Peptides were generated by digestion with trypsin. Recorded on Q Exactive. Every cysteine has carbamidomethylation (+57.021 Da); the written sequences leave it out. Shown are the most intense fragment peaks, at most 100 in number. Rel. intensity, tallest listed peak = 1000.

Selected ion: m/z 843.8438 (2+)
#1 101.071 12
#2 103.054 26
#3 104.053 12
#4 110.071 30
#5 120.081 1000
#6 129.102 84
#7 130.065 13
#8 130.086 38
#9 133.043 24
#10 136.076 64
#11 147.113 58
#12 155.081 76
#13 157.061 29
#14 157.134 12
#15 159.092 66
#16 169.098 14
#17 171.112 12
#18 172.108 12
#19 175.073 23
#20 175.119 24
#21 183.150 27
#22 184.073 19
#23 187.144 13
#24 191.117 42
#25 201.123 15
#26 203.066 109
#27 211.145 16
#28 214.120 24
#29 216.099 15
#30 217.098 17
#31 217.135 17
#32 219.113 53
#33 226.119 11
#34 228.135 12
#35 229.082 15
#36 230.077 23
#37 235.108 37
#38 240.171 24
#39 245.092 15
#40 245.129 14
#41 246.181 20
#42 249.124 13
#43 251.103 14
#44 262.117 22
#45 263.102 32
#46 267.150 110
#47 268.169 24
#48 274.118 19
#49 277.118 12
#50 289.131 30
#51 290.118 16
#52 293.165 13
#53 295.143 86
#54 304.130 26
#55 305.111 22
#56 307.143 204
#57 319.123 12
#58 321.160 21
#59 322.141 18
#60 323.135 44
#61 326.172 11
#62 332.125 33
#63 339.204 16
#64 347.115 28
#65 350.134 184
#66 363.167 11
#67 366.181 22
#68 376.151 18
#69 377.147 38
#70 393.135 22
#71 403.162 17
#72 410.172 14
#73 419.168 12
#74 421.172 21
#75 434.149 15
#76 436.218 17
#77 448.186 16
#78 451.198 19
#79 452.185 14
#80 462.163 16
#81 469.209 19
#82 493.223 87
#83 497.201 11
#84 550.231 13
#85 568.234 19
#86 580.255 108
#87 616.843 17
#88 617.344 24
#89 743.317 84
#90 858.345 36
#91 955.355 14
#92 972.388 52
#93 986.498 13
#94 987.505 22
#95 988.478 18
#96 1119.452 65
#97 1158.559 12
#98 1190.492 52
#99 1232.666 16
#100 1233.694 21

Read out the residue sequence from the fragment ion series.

Neutral precursor mass: 1685.673 Da, from m/z 843.8438 at charge 2+.

From a start of water plus a proton (19.018), the y ions read from the C-terminal end:
y1 147.113: +128.095 = K
y2 307.143: +160.030 = C(+57.02)
y3 493.223: +186.080 = W
y4 580.255: +87.032 = S
y5 743.317: +163.062 = Y
y6 858.345: +115.028 = D
y7 972.388: +114.043 = N
y8 1119.452: +147.064 = F
y9 1190.492: +71.040 = A
Whole peptide (MH+) minus the last y ion: 496.19 = an unread stretch

b series, N-terminal residue first, counted from a proton (1.007):
b2 203.066: +202.059 = a gap consistent with A + M, or D + S
b3 350.134: +147.068 = F
b4 497.201: +147.067 = F
b5 568.234: +71.033 = A

Sequence with mass gaps: [202.059]FFAFNDYSWCK.

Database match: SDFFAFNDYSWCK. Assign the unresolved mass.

SD weighs 202.059, for the gap of 202.059.
The whole peptide comes to 1685.682 Da, against 1685.673 measured.

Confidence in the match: secure
Ion assignments:
mz,ion
147.113,y1
307.143,y2
493.223,y3
580.255,y4
743.317,y5
858.345,y6
972.388,y7
1119.452,y8
1190.492,y9
203.066,b2
350.134,b3
497.201,b4
568.234,b5
129.102,y1-18
130.086,y1-17
289.131,y2-18
290.118,y2-17
955.355,y7-17
332.125,b3-18
550.231,b5-18
175.073,a2
322.141,a3
469.209,a4
191.117,internal FA-28
219.113,internal FA
230.077,internal ND
235.108,internal DF-28
251.103,internal YS
262.117,internal FN
263.102,internal DF
267.150,internal FF-28
274.118,internal SW
295.143,internal FF
319.123,internal WC-28
347.115,internal WC
366.181,internal FFA
377.147,internal FND
410.172,internal DFF
434.149,internal SWC
120.081,F immonium
133.043,C(cam) immonium
136.076,Y immonium
159.092,W immonium